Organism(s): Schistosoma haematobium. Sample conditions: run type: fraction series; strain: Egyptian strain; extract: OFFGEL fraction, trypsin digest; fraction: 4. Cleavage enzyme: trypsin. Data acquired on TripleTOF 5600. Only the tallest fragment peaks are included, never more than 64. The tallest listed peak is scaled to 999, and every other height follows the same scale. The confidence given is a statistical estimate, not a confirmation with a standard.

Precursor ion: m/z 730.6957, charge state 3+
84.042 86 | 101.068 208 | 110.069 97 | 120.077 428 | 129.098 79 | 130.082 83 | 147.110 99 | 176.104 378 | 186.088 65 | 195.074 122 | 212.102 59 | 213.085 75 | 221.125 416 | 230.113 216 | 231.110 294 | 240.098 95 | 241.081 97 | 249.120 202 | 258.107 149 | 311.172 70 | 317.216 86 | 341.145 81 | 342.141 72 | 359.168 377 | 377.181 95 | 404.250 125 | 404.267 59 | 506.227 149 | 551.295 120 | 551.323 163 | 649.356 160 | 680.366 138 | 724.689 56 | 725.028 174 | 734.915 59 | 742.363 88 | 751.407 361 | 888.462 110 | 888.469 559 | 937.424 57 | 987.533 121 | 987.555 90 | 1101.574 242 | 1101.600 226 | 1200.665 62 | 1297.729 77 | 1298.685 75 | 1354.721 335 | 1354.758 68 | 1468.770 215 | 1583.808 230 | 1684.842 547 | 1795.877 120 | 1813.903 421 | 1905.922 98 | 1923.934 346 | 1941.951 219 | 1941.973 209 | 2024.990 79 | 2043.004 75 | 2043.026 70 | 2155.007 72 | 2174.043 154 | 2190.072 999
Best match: FTQETDNGPVNVHAEFSGLK
Conf.: 0.99
Modifications: none
Theoretical neutral mass: 2189.0389 Da
Precursor mass error: +12.0 ppm
Share of listed intensity explained: 73%
Cleavages seen: 18 of 19
Residues whose order the peaks leave open: G18-L19
Fragment matches: imm. E-18 (84.04), imm. H (110.07), a1 (120.08), y1 (147.11), internal TQ-18 (212.10), a2 (221.13), internal TQ (230.11), b2-18 (231.11), internal QE-18 (240.10), b2 (249.12), internal QE (258.11), internal PVN (311.17), y3 (317.22), b3-18 (359.17), b3 (377.18), y4 (404.25), b4 (506.23), y10^2+ (551.30), y5 (551.32), y12^2+ (649.36), y6 (680.37), precursor-18^3+ (724.69), precursor-17^3+ (725.03), y7 (751.41), y8 (888.46), b17^2+ (937.42), y9 (987.53), y10 (1101.57), y11 (1200.67), y12 (1297.73), y13 (1354.72), y14 (1468.77), y15 (1583.81), y16 (1684.84), y17-18 (1795.88), y17 (1813.90), y18-18 (1923.93), y18 (1941.95), y19-18 (2024.99), y19 (2043.00), precursor (2190.07)